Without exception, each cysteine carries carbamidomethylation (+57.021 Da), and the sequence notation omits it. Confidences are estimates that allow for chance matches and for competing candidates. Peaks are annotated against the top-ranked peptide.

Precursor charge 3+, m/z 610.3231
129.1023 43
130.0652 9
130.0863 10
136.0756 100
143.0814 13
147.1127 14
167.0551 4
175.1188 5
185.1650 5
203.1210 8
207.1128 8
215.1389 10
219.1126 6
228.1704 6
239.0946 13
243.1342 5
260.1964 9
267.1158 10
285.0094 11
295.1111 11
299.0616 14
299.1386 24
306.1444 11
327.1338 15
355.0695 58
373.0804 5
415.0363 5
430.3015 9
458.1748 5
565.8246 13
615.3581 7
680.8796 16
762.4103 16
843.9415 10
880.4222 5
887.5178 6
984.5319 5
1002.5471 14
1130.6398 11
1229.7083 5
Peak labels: 147.1127 y1, 260.1964 y2, 430.3015 y4, 887.5178 y8, 1002.5471 y9, 1130.6398 y10, 565.8246 y10++, 1229.7083 y11, 615.3581 y11++, 680.8796 y12++, 762.4103 y13++, 843.9415 y14++, 143.0814 b2, 306.1444 b3, 129.1023 y1-H2O, 130.0863 y1-NH3, 984.5319 y9-H2O, 228.1704 internal VK, 267.1158 internal YM-CO, 295.1111 internal YM, 299.1386 internal YY-CO, 327.1338 internal YY, 458.1748 internal YYM, 136.0756 imm Y
Proposed peptide: AAYYMVKDAEEKGLLK [confident]
Monoisotopic mass: 1827.9441 Da | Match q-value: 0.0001 | From protein: cysteine synthase (cysK, C7GAZ8) | Protein's organism: Roseburia intestinalis | Precursor neutral mass: 1827.947 Da

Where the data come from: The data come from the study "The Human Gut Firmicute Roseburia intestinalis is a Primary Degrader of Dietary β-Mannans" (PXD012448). The specimen is from Roseburia intestinalis L1-82. Sample conditions: strain: L1-82; genome: PRJNA30005; medium: YCFA with 0.5% glucose; time: mid-exponential phase. Proteins were digested with trypsin. Fragmentation by HCD; spectra measured on Q Exactive.